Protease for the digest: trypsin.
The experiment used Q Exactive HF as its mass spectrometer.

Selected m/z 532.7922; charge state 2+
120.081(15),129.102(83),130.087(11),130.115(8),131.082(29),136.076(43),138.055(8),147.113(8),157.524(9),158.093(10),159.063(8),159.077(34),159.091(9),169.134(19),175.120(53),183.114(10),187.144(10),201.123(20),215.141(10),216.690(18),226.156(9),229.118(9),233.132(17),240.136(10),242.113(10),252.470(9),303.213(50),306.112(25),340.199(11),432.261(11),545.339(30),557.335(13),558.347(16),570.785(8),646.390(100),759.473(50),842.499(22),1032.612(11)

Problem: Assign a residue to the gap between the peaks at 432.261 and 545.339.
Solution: The distance between the peaks is 113.078, which fits the residue mass of leucine or isoleucine (L/I), 113.084.

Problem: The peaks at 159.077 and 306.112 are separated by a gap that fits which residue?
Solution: The spacing of 147.035 matches methionine (M) with oxidation, whose residue mass is 147.035.

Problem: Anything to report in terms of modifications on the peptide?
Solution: Yes, this peptide has oxidation on M3.

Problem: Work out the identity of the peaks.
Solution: y1 +R at 175.120 | y2 +K at 303.213 | y3 +E at 432.261 | y4 +I at 545.339 | y5 +T at 646.390 | y6 +I at 759.473 | b2 +SA at 159.077 | b3 +M(ox) at 306.112 | y1-NH3 at 158.093 | b3-CH4SO at 242.113 | a2 at 131.082 | internal-IT-CO at 187.144 | internal-IT at 215.141

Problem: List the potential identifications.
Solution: SAM(ox)ITIEKR
Probability: 99%

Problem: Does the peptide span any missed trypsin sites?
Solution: The chain stayed uncut after K8, which makes 1.

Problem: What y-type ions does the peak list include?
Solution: y1, y2, y3, y4, y5 and y6.

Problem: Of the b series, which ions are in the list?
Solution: b2 and b3.